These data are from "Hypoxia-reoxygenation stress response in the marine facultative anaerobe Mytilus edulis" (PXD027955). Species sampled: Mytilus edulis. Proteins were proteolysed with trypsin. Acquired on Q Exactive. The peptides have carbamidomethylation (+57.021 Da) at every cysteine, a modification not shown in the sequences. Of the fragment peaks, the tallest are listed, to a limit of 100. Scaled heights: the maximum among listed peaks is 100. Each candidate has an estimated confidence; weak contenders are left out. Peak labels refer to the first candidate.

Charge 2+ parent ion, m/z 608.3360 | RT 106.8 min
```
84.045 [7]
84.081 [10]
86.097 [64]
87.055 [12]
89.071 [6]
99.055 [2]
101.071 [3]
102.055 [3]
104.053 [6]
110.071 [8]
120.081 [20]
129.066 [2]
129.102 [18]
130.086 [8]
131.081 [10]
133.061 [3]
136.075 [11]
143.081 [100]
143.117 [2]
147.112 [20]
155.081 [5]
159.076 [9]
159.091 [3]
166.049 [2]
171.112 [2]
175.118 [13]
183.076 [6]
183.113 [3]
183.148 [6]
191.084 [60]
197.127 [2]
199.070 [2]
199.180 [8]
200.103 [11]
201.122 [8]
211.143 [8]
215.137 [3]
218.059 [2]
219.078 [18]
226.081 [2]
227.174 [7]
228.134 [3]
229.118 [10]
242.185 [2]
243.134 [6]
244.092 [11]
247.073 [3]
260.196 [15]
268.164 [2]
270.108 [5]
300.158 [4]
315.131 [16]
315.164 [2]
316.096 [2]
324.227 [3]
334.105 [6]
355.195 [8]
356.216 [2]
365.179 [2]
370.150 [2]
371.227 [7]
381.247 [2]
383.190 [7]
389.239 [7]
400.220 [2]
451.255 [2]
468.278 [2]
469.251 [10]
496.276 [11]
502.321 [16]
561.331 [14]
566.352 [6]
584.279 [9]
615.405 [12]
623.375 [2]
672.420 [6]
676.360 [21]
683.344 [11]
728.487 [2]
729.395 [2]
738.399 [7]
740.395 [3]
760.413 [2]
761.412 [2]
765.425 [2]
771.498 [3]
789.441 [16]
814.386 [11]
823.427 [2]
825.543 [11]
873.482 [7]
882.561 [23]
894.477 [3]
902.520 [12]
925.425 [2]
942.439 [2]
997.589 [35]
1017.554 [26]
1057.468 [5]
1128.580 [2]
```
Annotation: 147.112 -> y1; 260.196 -> y2; 389.239 -> y3; 502.321 -> y4; 615.405 -> y5; 728.487 -> y6; 825.543 -> y7; 882.561 -> y8; 997.589 -> y9; 219.078 -> b2; 334.105 -> b3; 129.102 -> y1-H2O; 130.086 -> y1-NH3; 242.185 -> y2-H2O; 371.227 -> y3-H2O; 316.096 -> b3-H2O; 191.084 -> a2; 268.164 -> int(GPL); 270.108 -> int(DGP); 324.227 -> int(PLL); 356.216 -> int(LLE); 381.247 -> int(GPLL); 383.190 -> int(DGPL); 566.352 -> int(PLLLE); 84.045 -> Imm-E-H2O; 84.081 -> Imm-K-NH3; 86.097 -> Imm-L/I; 102.055 -> Imm-E; 104.053 -> Imm-M
Proposed peptide: SMDGPLLLEIK
Certainty: 99%
Modified residues: none; Theoretical neutral mass: 1214.6581 Da; Precursor mass error: -0.5 ppm; Backbone bonds with an ion: 9 of 10; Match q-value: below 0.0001; Species: Mytilus edulis; Precursor neutral mass: 1214.657 Da; Order taken from the database: S1-M2